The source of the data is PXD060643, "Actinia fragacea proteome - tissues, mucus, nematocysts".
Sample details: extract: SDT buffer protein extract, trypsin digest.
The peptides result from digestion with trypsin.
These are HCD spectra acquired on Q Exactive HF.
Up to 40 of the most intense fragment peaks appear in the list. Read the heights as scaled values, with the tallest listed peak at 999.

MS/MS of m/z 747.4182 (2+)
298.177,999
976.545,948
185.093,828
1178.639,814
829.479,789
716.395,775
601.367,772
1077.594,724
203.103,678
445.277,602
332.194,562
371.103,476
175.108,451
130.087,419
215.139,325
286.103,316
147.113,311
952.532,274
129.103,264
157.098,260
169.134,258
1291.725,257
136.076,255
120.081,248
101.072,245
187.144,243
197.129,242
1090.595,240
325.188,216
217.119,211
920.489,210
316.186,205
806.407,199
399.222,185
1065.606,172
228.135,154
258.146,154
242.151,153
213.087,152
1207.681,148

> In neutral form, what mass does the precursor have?
Multiplying (m/z − 1.00728) by 2 gives a neutral mass of 1492.822 Da.

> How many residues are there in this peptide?
It contains 14 residues.

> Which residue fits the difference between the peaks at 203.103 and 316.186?
The spacing of 113.083 matches leucine or isoleucine (L/I), whose residue mass is 113.084.

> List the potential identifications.
TTLTTFLDGVLGQK
Est. probability: 0.99

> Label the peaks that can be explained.
m/z 147.113: y1 +K
m/z 332.194: y3 +GQ
m/z 445.277: y4 +L
m/z 601.367: y6 +GV
m/z 716.395: y7 +D
m/z 829.479: y8 +L
m/z 976.545: y9 +F
m/z 1077.594: y10 +T
m/z 1178.639: y11 +T
m/z 1291.725: y12 +L
m/z 203.103: b2 +TT
m/z 316.186: b3 +L
m/z 129.103: y1-H2O
m/z 130.087: y1-NH3
m/z 258.146: y2-NH3
m/z 185.093: b2-H2O
m/z 298.177: b3-H2O
m/z 399.222: b4-H2O
m/z 175.108: a2
m/z 157.098: internal GV
m/z 187.144: internal TL-CO
m/z 197.129: internal TL-H2O
m/z 215.139: internal TL
m/z 101.072: imm(Q)
m/z 120.081: imm(F)

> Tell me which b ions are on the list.
b2 and b3.

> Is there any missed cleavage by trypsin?
No, none.

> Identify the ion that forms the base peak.
m/z 298.177: b3-H2O, the first 3 residues (TTL), charge 1+ after loss of water.